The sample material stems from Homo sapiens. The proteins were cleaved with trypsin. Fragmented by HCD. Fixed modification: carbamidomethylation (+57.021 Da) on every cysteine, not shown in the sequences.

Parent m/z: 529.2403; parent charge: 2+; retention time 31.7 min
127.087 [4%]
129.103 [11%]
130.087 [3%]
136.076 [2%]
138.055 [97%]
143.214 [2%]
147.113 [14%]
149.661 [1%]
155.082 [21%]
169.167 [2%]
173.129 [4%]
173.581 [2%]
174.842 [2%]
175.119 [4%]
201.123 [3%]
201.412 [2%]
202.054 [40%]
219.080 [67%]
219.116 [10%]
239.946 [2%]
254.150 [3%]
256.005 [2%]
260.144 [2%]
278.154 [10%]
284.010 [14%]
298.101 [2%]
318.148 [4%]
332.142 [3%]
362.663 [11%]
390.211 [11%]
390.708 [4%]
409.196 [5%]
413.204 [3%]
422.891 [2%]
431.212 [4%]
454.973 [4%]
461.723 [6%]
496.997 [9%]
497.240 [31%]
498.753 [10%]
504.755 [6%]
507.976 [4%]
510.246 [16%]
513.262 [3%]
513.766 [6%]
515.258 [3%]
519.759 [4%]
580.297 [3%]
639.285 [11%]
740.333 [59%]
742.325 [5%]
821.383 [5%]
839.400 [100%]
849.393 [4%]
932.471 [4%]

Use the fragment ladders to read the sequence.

A neutral mass of 1056.466 Da follows from the precursor at m/z 529.2403 with charge 2+.

Reading from the C-terminal end, the y series starts at water plus a proton (19.018):
y1 147.113: +128.095 = K
y2 278.154: +131.041 = M
y3 409.196: +131.042 = M
y4 510.246: +101.050 = T
y5 639.285: +129.039 = E
y6 740.333: +101.048 = T
y7 839.400: +99.067 = V
From: last y ion; to: whole peptide (MH+); difference: 218.07 = tentatively A + M(+15.99), or M + S, order unknown

b ions: N-terminus first, starting mass one proton (1.007):
b2 219.080: +218.073 = tentatively A + M(+15.99), or M + S, order unknown
b3 318.148: +99.068 = V

From these steps alone: (218.073 Da)VTETMMK.

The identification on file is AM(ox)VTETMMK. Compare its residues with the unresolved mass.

218.073 Da is AM(ox), whose residues add up to 218.073.
Whole peptide: calculated 1056.465 Da, measured 1056.466.

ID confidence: very high, 99%
Fragment annotation:
129.103 y1-H2O
130.087 y1-NH3
147.113 y1
155.082 b2-CH4SO
173.129 internal VT-CO
201.123 internal VT
219.080 b2
254.150 b3-CH4SO
260.144 y2-H2O
278.154 y2
318.148 b3
409.196 y3
431.212 internal VTET
497.240 prec-CH4SO^2+
510.246 y4
639.285 y5
740.333 y6
839.400 y7